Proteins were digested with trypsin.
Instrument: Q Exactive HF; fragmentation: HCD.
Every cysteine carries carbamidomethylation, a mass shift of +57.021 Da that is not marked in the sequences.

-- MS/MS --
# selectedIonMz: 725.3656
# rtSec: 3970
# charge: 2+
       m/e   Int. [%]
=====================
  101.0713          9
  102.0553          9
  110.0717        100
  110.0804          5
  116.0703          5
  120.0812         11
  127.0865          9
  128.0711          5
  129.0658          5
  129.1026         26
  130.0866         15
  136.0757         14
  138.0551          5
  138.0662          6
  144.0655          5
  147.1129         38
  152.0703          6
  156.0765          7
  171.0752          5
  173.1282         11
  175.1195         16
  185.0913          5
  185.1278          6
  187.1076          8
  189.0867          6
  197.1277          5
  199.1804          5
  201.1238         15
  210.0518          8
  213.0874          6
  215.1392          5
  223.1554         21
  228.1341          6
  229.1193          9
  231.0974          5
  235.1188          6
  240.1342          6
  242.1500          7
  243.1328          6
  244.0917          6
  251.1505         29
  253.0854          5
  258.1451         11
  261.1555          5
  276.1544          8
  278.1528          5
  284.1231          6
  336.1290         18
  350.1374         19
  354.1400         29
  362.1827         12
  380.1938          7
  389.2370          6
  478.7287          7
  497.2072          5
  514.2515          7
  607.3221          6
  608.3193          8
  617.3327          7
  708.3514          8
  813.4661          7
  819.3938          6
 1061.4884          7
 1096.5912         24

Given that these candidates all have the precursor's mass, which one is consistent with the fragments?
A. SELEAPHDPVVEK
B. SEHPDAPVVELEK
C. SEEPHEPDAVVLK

Best fit: B

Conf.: confident, 99%
Ions assigned:
ion	m/z
immonium E	102.0553
immonium H	110.0717
y1-18	129.1026
y1-17	130.0866
y1	147.1129
int(PD-28)	185.0913
a2	189.0867
int(PV)	197.1277
int(VE-28)	201.1238
int(PD)	213.0874
int(EL-28)	215.1392
int(VE)	229.1193
int(HP)	235.1188
int(EL)	243.1328
y2-18	258.1451
y2	276.1544
int(PDA)	284.1231
b3-18	336.1290
b3	354.1400
y3	389.2370
y11-18^2	608.3193
y11^2	617.3327
y7	813.4661
b10	1061.4884
y10	1096.5912